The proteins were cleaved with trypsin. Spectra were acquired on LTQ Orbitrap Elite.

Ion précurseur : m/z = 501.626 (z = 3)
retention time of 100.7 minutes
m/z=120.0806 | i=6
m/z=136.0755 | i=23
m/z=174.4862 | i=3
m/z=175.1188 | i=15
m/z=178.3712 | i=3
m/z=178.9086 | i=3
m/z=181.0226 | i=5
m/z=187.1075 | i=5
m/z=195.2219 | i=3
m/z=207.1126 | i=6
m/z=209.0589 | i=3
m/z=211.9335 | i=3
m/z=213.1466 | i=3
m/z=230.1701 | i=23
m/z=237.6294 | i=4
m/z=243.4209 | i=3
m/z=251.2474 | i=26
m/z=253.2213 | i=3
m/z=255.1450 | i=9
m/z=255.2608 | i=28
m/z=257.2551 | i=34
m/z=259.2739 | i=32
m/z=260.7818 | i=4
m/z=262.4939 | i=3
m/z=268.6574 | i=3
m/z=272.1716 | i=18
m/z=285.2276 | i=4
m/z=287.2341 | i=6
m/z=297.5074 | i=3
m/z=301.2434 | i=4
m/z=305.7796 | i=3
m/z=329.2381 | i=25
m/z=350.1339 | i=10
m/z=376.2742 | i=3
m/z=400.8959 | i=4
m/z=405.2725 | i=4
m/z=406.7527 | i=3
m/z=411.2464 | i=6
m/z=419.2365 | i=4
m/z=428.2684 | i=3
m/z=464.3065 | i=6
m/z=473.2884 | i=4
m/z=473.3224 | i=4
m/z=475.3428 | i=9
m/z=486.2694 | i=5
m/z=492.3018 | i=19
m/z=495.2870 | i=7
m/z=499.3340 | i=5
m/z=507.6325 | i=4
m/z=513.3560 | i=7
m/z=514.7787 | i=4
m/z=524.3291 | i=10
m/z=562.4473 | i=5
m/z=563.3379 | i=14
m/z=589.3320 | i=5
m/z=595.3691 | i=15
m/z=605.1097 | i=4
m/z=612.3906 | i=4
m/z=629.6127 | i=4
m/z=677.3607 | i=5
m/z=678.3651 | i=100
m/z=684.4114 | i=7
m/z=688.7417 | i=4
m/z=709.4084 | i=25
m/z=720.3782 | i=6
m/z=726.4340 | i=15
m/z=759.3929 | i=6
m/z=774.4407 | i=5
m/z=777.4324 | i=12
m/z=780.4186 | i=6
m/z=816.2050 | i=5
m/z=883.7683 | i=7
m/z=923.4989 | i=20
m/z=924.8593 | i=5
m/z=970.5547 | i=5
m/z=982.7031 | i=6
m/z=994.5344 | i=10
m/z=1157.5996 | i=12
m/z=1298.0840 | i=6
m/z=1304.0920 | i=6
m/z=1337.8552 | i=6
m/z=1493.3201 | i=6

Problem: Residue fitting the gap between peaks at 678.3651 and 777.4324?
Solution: The two peaks differ by 99.0673; this matches valine (V), residue mass 99.0684.

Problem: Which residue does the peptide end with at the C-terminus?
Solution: R, arginine.

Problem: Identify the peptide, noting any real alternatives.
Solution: (tmt)-VYADVNALRPR
Estimated confidence: 99%
Runners-up: none in contention

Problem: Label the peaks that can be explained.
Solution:
175.1188	y1
272.1716	y2
428.2684	y3
612.3906	y5
726.4340	y6
329.2381	b1
492.3018	b2
563.3379	b3
678.3651	b4
777.4324	b5
255.1450	y2-17
411.2464	y3-17
524.3291	y4-17
595.3691	y5-17
709.4084	y6-17
923.4989	y8-17
994.5344	y9-17
1157.5996	y10-17
301.2434	a1
464.3065	a2
350.1339	internal YAD
136.0755	imm. Y
230.1701	tag ion

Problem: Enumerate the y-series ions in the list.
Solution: y1, y2, y3, y5 and y6.

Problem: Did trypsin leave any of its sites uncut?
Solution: Count: 0.